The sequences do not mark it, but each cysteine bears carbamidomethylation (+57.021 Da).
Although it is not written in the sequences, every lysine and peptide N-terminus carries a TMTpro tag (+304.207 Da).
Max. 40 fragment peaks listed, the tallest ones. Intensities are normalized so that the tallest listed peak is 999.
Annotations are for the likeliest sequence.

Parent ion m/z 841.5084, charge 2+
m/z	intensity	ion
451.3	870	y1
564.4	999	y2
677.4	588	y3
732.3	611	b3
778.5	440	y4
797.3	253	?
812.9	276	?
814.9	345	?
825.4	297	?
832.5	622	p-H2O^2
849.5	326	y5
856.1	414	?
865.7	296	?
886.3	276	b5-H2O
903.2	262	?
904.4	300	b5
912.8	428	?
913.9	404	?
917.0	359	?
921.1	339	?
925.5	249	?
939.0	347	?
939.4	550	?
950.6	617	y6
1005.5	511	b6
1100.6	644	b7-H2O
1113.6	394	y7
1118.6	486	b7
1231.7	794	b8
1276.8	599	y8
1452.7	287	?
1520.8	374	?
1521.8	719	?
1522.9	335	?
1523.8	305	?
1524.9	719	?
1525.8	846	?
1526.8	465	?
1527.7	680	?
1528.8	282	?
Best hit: TYYTATLLK
Est. probability: 99%
Theoretical neutral mass: 1680.9948 Da
Precursor mass error: +4.5 ppm
Explained intensity: 48%
Bond coverage: 8 of 8

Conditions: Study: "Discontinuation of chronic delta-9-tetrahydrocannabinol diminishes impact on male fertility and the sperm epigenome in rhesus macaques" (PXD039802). This one is from Macaca mulatta. Sample conditions: run type: fraction series; material: seminal fluid; mixed conditions: pre-THC, moderate THC, heavy THC and post-discontinuation samples plus pooled reference. The protease here was trypsin. Spectra from Orbitrap Fusion. Low-resolution MS/MS; allow 0.5 m/z on fragment masses.